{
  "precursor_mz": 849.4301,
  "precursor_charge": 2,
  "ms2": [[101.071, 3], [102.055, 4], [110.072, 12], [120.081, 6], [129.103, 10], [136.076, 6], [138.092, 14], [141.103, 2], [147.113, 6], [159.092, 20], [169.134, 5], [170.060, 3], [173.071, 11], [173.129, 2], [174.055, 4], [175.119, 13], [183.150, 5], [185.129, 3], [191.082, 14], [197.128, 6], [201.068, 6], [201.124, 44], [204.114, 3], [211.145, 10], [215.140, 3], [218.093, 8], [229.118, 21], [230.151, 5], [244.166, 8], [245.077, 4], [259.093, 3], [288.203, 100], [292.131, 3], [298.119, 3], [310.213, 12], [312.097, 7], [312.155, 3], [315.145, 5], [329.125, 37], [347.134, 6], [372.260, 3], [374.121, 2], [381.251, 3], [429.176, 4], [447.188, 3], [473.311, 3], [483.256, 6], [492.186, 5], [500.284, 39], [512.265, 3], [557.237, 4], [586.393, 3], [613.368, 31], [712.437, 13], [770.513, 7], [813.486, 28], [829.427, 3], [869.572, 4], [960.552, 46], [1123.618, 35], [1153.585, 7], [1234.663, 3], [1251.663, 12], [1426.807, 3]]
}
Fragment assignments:
101.071  immonium Q
120.081  immonium F
136.076  immonium Y
159.092  immonium W
175.119  y1
183.150  internal-LP-CO
201.124  a2
211.145  internal-LP
229.118  b2
288.203  y2
292.131  internal-QY
310.213  internal-VLP
347.134  internal-W[Dioxidation]Q
429.176  b3-H2O
447.188  b3
483.256  y4-NH3
500.284  y4
557.237  b4-H2O
613.368  y5
712.437  y6
813.486  y7
960.552  y8
1123.618  y9
Ranked matches:
1. DIW[Dioxidation]QYFTVLPDIR (confidence 90%)
PTMs: dioxidation on W3
Chemical formula: C80H116N18O23
Theoretical neutral mass: 1696.8461 Da
Precursor mass error: -0.3 ppm
Explained intensity: 65%
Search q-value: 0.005
Species: Bacillus subtilis
Measured neutral mass: 1696.846 Da

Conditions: organism=Bacillus subtilis subsp. subtilis str. 168. Conditions of this sample: strain: 168. Digestion was done with trypsin. Note that the instrument was Q Exactive.